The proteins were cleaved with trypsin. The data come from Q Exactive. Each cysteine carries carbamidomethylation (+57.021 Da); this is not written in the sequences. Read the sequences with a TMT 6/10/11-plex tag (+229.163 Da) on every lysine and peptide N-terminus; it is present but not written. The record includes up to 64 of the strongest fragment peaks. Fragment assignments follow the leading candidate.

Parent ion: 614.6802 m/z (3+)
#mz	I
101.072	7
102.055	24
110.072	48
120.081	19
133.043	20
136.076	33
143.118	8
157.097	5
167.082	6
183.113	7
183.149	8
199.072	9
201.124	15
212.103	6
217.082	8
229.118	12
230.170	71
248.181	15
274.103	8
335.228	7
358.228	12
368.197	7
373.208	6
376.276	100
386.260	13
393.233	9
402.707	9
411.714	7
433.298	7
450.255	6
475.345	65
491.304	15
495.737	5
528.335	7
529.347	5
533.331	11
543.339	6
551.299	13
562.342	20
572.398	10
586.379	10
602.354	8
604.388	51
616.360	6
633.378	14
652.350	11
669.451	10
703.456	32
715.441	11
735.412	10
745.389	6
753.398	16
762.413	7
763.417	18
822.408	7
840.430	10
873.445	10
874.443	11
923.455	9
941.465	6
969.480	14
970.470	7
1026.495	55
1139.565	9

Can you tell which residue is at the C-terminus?
Lysine [K].

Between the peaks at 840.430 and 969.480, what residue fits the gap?
Measured gap 129.050 versus residue mass 129.043: a match to glutamate (E).

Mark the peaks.
376.28 [y1 +K] | 475.35 [y2 +V] | 604.39 [y3 +E] | 703.46 [y4 +V] | 393.23 [b1 +Y] | 450.26 [b2 +G] | 551.30 [b3 +T] | 652.35 [b4 +T] | 753.40 [b5 +T] | 840.43 [b6 +S] | 969.48 [b7 +E] | 1026.50 [b8 +G] | 586.38 [y3-H2O] | 199.07 [int SE-H2O] | 201.12 [int VE-CO] | 217.08 [int SE] | 229.12 [int VE] | 274.10 [int SEG] | 102.06 [imm E] | 136.08 [imm Y] | 230.17 [intact tag]

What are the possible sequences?
YGTTTSEGIVEVK
Probability correct: 99%
Apparently also in the isolation window: QLGCGQPLSPPVK (3+, m/z 613.69): 528.34 [b3] | 572.40 [y3] | 669.45 [y4] | 745.39 [b5] | 873.45 [b6]